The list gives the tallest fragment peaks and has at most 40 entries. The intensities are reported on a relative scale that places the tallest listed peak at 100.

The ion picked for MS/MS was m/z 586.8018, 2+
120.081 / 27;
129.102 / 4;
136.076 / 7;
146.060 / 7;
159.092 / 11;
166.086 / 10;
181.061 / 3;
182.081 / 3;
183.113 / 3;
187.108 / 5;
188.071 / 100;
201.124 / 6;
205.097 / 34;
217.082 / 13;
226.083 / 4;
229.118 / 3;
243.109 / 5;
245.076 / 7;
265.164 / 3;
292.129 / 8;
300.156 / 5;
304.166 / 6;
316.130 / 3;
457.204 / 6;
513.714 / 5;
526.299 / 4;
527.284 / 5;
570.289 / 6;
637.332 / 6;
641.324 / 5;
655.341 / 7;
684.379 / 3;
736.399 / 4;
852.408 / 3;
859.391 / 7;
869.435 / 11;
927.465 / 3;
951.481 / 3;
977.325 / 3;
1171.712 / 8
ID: EVALNQVDVW, almost certain
Theoretical neutral mass: 1171.5873 Da; Error: +1.5 ppm; Intensity explained: 31%; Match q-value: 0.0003; Source protein: ER membrane protein complex subunit 9 (EMC9, Q9Y3B6); Species: Homo sapiens; Neutral mass: 1171.589 Da; Order taken from the database: E1-V2, L4-N5, V7-D8
Annotation: 205.10 -> y_1 | 304.17 -> y_2 | 229.12 -> b_2 | 300.16 -> b_3 | 527.28 -> b_5 | 655.34 -> b_6 | 869.44 -> b_8 | 927.47 -> y_8-NH3 | 637.33 -> b_6-H2O | 736.40 -> b_7-H2O | 852.41 -> b_8-NH3 | 951.48 -> b_9-NH3 | 201.12 -> a_2 | 457.20 -> int(NQVD) | 159.09 -> W immonium

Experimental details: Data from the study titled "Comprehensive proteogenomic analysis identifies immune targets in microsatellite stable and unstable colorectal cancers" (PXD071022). Sample origin: Homo sapiens. Conditions of this sample: material: primary tumor tissue (large intestine); clinical group: colorectal adenocarcinoma; extract: HLA class I peptides (W6/32 immunoprecipitation). The experiment did not involve protease digestion of the sample. Measured on Orbitrap Ascend.